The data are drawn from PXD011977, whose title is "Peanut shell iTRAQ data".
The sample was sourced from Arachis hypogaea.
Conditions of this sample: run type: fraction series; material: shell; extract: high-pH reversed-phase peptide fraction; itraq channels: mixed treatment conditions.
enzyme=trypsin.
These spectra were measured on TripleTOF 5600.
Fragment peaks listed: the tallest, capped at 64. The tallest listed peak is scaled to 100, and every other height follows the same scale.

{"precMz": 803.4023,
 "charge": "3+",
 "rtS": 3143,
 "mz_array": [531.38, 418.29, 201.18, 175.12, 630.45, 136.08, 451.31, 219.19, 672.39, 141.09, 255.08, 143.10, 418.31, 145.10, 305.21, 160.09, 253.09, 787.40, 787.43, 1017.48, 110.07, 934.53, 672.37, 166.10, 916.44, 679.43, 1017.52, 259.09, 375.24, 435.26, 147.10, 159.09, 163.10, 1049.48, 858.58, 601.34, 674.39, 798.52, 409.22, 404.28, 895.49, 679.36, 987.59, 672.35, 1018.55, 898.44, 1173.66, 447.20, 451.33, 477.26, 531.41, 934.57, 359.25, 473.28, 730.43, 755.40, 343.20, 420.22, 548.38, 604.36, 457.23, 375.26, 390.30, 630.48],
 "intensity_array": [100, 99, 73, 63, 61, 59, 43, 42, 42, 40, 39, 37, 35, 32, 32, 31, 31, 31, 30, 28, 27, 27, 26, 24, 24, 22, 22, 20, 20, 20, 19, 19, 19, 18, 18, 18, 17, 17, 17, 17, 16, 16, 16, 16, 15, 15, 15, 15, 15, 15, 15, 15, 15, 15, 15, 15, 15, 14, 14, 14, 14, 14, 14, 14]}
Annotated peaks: 175.12 is y1, 359.25 is y3, 390.30 is a1, 418.29 is b1, 473.28 is y4, 531.38 is b2, 601.34 is y5, 630.45 is b3, 672.37 is y6, 787.40 is y7, 898.44 is y8-H2O, 916.44 is y8, 987.59 is b6, 1017.48 is y9, 1173.66 is b8
Ranked matches: {"[+304.2054]-IIVLDEADSMTEDAQNALR": "firm"}
Calculated monoisotopic mass: 2407.2208 Da
Mass error: -14.8 ppm
Explained intensity: 31%
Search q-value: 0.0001
Observed mass: 2407.185 Da
Order not shown by the fragments: L4-E6, A7-D8, S9-M10, A17-L18